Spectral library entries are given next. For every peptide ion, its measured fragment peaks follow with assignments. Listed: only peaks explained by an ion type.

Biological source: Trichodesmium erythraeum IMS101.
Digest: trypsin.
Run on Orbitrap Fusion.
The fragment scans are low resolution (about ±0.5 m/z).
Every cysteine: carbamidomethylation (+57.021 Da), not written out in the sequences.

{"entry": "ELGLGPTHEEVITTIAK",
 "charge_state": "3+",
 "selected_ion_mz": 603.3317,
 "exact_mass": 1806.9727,
 "moz": [147.28, 215.30, 218.31, 225.22, 533.37, 560.38, 570.86, 698.39, 783.47, 874.50, 1003.47, 1004.42],
 "int": [11.1, 32.9, 16.3, 14.7, 13.0, 100.0, 14.9, 32.1, 12.7, 16.7, 22.5, 16.3],
 "ann": ["y1", "a2", "y2", "b2-H2O", "y5", "y16³⁺", "y10²⁺", "y13²⁺", "y15²⁺", "y8", "y9", "y9 isotope"]}
Estimated probability: 99%

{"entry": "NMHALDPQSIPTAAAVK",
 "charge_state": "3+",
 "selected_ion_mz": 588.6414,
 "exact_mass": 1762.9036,
 "moz": [129.15, 147.06, 317.16, 329.17, 437.17, 454.13, 459.26, 488.73, 498.18, 542.18, 560.29, 567.17, 657.37, 658.40, 682.26, 683.30],
 "int": [39.5, 33.8, 21.9, 32.1, 23.3, 38.5, 28.9, 29.3, 21.9, 22.4, 27.4, 24.4, 96.7, 38.8, 100.0, 25.4],
 "ann": ["y1-H2O", "y1", "y3", "y7²⁺", "b4-NH3", "b4 or b8²⁺", "y5", "b9-H2O²⁺", "b9²⁺", "y11²⁺ or y6-H2O", "y6", "b5", "y7", "y7 isotope", "b6", "b6 isotope"]}
Estimated probability: 99%